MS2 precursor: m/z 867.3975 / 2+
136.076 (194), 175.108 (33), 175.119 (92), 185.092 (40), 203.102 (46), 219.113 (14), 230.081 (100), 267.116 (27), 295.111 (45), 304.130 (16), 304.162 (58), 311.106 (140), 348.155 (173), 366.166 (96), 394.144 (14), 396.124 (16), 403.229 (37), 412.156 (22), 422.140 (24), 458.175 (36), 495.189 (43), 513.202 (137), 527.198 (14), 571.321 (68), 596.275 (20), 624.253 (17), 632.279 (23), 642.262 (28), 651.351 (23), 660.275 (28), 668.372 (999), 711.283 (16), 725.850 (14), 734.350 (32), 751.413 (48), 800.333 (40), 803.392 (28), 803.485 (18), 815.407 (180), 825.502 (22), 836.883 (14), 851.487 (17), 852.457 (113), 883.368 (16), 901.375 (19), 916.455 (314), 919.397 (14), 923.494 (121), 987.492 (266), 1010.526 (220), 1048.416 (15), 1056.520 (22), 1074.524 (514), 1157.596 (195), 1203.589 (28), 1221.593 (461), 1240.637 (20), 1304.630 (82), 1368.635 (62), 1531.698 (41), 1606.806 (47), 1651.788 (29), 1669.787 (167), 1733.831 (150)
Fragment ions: [(175.119, "y1 +R"), (304.162, "y2 +E"), (403.229, "y3 +V"), (571.321, "y5 +PA"), (668.372, "y6 +P"), (815.407, "y7 +M[Oxidation]"), (916.455, "y8 +T"), (987.492, "y9 +A"), (1074.524, "y10 +S"), (1221.593, "y11 +F"), (1368.635, "y12 +M[Oxidation]"), (1531.698, "y13 +Y"), (203.102, "b2 +TT"), (366.166, "b3 +Y"), (513.202, "b4 +M[Oxidation]"), (660.275, "b5 +F"), (651.351, "y6-NH3"), (751.413, "y7-CH4SO"), (852.457, "y8-CH4SO"), (923.494, "y9-CH4SO"), (1010.526, "y10-CH4SO"), (1056.520, "y10-H2O"), (1157.596, "y11-CH4SO"), (1203.589, "y11-H2O"), (1304.630, "y12-CH4SO"), (185.092, "b2-H2O"), (348.155, "b3-H2O"), (495.189, "b4-H2O"), (596.275, "b5-CH4SO"), (642.262, "b5-H2O"), (800.333, "b7-H2O"), (901.375, "b8-H2O"), (1048.416, "b9-H2O"), (175.108, "a2"), (632.279, "a5"), (267.116, "int M[Oxidation]F-CO"), (295.111, "int M[Oxidation]F"), (311.106, "int YM[Oxidation]"), (394.144, "int TYM[Oxidation]-H2O"), (412.156, "int TYM[Oxidation]"), (458.175, "int YM[Oxidation]F"), (136.076, "imm. Y")]
Top candidate: TTYM[Oxidation]FSATM[Oxidation]PPAVER
Estimated probability: 0.99
Mods: oxidation on M4 and oxidation on M9 | Monoisotopic mass: 1732.7800 Da | Share of listed intensity explained: 87% | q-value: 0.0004 | Measured neutral mass: 1732.780 Da | Stretches of unproven order: P11-A12

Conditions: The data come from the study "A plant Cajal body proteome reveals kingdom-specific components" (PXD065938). Species: Nicotiana benthamiana. Conditions of this sample: material: leaf nuclear fractions and isolated Cajal bodies; extract: fluorescence-activated sorted nuclei and particles, crosslink reversed; method: label-free, Orbitrap Exploris 480, top20 HCD; pooled peak list. Enzymatic digestion was performed using trypsin. Fragments with a clear isotope pattern were recalculated as singly charged ions.